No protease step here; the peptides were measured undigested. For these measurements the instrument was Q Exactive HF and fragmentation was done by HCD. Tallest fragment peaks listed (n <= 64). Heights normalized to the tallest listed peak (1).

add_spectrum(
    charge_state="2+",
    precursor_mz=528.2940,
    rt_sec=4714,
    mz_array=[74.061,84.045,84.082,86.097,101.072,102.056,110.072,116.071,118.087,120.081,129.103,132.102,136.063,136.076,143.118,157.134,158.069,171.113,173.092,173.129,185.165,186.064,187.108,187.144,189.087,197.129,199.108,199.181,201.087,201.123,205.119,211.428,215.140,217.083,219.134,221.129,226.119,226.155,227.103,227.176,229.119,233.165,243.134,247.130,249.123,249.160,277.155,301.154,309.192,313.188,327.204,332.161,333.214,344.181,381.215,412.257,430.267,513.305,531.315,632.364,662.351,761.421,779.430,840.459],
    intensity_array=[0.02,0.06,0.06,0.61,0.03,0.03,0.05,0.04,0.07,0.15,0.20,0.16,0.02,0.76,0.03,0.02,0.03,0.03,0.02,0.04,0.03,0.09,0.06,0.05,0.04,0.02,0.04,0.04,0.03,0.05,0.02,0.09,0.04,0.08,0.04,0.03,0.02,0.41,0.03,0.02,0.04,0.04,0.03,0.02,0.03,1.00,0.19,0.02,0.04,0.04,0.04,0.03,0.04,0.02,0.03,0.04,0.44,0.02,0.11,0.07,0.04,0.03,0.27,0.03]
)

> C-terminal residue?
The residue is valine (V).

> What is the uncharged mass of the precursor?
1054.573 Da. Working: subtract the proton mass 1.00728 from the m/z, then multiply by 2.

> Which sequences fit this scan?
YIFTTPKSV (prob. 99%)

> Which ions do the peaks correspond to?
74.061: imm(T), 84.082: imm(K-NH3), 86.097: imm(L/I), 118.087: y1, 120.081: imm(F), 136.076: imm(Y), 171.113: internal-TP-CO, 187.108: y2-H2O, 199.108: internal-TP, 205.119: y2, 221.129: internal-FT-CO, 226.155: internal-PK, 249.123: internal-FT, 249.160: a2, 277.155: b2, 309.192: internal-TPK-H2O, 313.188: internal-PKS, 327.204: internal-TPK, 333.214: y3, 381.215: y7-H2O^2+, 412.257: y4-H2O, 430.267: y4, 513.305: y5-H2O, 531.315: y5, 632.364: y6, 761.421: y7-H2O, 779.430: y7

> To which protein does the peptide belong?
Fibronectin type-III domain-containing protein 3A (FNDC3A, Q9Y2H6), residues 1038 to 1046.

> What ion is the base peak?
Assignment for m/z 249.160: a2, i.e. the first 2 residues (YI), charge 1+, minus CO.

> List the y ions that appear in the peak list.
y1, y2, y3, y4, y5, y6 and y7.